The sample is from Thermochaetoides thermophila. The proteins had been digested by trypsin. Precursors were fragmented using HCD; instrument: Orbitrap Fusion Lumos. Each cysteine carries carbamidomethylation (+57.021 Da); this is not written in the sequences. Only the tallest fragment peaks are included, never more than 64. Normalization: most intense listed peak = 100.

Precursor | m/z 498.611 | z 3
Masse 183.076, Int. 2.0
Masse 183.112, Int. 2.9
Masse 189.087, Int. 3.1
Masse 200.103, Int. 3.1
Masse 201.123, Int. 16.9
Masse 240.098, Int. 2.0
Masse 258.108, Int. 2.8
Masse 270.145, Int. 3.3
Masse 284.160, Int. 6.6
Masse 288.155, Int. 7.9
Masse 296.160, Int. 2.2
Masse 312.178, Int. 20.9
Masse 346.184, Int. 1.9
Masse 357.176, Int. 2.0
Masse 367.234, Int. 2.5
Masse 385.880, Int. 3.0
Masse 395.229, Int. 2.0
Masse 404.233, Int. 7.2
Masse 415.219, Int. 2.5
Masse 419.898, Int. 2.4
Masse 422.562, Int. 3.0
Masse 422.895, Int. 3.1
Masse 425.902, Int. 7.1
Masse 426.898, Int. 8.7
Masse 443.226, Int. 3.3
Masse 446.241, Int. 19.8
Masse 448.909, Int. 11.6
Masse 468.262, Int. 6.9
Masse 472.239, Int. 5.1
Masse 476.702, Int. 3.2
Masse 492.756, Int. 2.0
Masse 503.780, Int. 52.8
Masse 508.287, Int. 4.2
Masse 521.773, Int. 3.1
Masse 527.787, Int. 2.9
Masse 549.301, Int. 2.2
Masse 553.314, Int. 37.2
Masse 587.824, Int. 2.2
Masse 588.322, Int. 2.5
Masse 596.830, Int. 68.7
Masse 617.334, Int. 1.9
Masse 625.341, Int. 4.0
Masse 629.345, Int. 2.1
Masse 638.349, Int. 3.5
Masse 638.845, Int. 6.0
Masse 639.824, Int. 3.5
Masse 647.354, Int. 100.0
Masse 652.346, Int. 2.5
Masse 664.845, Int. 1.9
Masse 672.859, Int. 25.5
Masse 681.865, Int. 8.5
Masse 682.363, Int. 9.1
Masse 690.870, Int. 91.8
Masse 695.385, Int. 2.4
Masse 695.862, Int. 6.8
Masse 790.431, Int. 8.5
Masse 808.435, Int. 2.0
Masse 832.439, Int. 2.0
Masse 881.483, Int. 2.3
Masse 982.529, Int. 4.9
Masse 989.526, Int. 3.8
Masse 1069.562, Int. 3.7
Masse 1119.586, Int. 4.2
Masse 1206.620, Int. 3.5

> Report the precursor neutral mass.
Neutral mass: 1492.811 Da; formula: (m/z − 1.00728) × 3.

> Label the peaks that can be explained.
| m/z | ion |
|---|---|
| 647.354 | y11(2+) |
| 690.870 | y12(2+) |
| 596.830 | y10(2+) |
| 503.780 | y8(2+) |
| 553.314 | y9(2+) |
| 312.178 | y2 |
| 201.123 | b2 |
| 682.363 | y12-17(2+) |
| 790.431 | y6-17 |
| 681.865 | y12-18(2+) |
| 288.155 | int TSV |
| 404.233 | y6(2+) |
| 468.262 | y7(2+) |
| 284.160 | b3-18 |
| 638.845 | y11-17(2+) |
| 989.526 | y8-17 |
| 638.349 | y11-18(2+) |
| 270.145 | int TSV-18 |
| 189.087 | int ST |
| 200.103 | int AQ |
| 183.112 | b2-18 |
| 588.322 | y10-17(2+) |
| 587.824 | y10-18(2+) |
| 395.229 | y6-18(2+) |

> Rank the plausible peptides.
LSTSVAQPIREHR, 99%